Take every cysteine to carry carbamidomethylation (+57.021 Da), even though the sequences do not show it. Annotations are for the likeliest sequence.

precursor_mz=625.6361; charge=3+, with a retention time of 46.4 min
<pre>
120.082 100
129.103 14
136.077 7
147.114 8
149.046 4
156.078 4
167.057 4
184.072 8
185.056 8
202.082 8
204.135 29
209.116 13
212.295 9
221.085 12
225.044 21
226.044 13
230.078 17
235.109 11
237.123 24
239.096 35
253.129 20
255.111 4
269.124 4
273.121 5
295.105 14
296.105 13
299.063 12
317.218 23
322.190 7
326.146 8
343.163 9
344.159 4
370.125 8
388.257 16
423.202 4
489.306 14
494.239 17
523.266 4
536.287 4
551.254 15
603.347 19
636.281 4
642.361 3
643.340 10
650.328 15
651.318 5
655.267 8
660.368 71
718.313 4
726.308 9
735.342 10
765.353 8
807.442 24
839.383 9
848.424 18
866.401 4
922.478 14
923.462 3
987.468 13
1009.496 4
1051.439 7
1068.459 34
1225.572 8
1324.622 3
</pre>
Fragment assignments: immonium F = 120.082, y7 = 660.368, b10 = 1068.459, y2 = 204.135, y8 = 807.442, y3 = 317.218, y6 = 603.347, b2 = 230.078, y4 = 388.257, b6 = 650.328, b5 = 551.254, y9 = 922.478, y1-H2O = 129.103, y5 = 489.306, y7-NH3 = 643.340, b3 = 343.163, y12 = 1225.572, b7 = 765.353, y1 = 147.114, a2 = 202.082, LAH internal = 322.190, b10-NH3 = 1051.439, GNT internal = 273.121, AHVD internal = 423.202, b8 = 866.401, GNTA internal = 344.159, GNT-H2O internal = 255.111, y10 = 1009.496, a5 = 523.266, y13 = 1324.622, y7-H2O = 642.361
Putative peptide: NDLAHVDTSDFGNTALGK
How sure: 99%
Molecular formula: C79H123N23O30; Theoretical neutral mass: 1873.8806 Da; Share of listed intensity explained: 59%; Bonds covered: 15 of 17; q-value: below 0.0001; Protein: Vitamin B12-dependent ribonucleotide reductase (BruAb1_1048, Q57D87); Residues: 1081-1098; Taxon: Brucella abortus; Precursor neutral mass: 1873.886 Da; Order taken from the database: N1-D2, A4-H5

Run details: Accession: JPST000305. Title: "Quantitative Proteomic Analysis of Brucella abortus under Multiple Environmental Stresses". Origin (species): Brucella abortus. Sample conditions: strain: 104-M; material: cells. Protein digestion was performed with trypsin. The mass spectrometer used for acquisition was Q Exactive.